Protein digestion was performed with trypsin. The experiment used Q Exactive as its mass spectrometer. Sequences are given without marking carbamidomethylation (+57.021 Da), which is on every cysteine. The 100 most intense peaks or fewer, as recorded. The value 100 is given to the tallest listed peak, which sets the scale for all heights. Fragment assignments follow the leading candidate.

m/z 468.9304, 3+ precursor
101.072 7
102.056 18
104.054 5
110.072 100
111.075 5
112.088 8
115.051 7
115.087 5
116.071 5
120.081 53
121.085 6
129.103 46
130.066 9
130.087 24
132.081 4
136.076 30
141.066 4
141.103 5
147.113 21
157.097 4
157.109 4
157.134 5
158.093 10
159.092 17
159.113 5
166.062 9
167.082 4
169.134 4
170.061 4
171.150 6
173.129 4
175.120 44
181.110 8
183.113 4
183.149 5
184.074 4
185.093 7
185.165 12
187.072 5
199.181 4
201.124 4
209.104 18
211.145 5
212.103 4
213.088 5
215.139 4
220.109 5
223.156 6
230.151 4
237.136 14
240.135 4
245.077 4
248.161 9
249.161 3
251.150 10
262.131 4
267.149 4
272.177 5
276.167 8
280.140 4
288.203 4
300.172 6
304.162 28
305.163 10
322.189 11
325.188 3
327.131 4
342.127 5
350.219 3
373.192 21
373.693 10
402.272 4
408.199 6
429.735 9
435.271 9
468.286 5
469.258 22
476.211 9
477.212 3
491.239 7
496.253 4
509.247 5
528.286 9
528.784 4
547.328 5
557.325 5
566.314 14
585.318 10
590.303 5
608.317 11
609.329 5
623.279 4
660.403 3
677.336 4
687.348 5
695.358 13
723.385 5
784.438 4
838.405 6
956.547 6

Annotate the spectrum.
147.113: y1
248.161: y2
547.328: y4
660.403: y5
209.104: b2
280.140: b3
408.199: b4
509.247: b5
608.317: b6
373.192: b7++
429.735: b8++
129.103: y1-H2O
130.087: y1-NH3
230.151: y2-H2O
116.071: y2-NH3++
262.131: b3-H2O
491.239: b5-H2O
590.303: b6-H2O
181.110: a2
350.219: internal VHL
101.072: Imm-Q
110.072: Imm-H
159.092: Imm-W
111.075: Imm-H 13C
373.693: b7++ 13C

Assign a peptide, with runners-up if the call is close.
HAAQTVHLWLTK, 99%

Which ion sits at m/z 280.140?
The ion b3 accounts for m/z 280.140: the first 3 residues (HAA), charge 1+.

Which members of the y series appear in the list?
y1, y2, y4 and y5.

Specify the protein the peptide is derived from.
DUF618 domain-containing protein (NCU04116, V5IMQ8), residues 35 to 46.